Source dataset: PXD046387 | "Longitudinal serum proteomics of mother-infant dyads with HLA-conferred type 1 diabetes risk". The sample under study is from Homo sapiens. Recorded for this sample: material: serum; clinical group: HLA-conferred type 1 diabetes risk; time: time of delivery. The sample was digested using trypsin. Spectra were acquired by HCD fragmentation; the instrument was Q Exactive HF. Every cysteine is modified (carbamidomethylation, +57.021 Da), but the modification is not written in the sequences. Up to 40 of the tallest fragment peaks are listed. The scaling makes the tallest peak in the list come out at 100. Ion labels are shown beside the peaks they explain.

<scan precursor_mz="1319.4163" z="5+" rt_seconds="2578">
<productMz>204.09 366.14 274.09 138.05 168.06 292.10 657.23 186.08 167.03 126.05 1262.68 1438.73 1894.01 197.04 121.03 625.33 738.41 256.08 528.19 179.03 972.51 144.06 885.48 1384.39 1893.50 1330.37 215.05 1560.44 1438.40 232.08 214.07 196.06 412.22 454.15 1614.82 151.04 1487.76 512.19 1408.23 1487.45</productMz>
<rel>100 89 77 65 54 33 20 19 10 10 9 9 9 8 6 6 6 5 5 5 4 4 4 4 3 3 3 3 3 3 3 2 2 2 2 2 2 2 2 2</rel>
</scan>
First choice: unidentified
Measured neutral mass: 6592.045 Da